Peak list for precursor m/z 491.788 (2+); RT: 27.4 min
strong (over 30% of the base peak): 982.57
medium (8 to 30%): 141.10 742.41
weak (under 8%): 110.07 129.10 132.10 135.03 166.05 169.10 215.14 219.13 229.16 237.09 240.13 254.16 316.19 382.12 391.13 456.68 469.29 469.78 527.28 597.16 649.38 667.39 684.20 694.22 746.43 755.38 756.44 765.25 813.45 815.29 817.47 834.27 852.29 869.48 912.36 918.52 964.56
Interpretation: RPSKPTPSL
Certainty: secure
Also possible: none in contention
Molecular formula: C43H75N13O13
Calculated mass: 981.5607 Da
Intensity explained: 58%
Backbone bonds with an ion: 5 of 8
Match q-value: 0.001
Organism: Homo sapiens
Order taken from the database: R1-P2, S3-K4, P5-T6
Fragment ions:
132.10	y1
219.13	y2
254.16	b2
316.19	y3
469.29	b4
649.38	b6-H2O
667.39	b6
746.43	b7-H2O
982.57	prec

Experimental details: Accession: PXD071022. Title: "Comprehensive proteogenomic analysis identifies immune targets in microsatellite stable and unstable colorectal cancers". Taxon: Homo sapiens. Recorded for this sample: material: primary tumor tissue (colon); clinical group: mucinous adenocarcinoma; extract: HLA class I peptides (W6/32 immunoprecipitation). The peptides were not produced by a protease digestion step. Instrument = Orbitrap Ascend.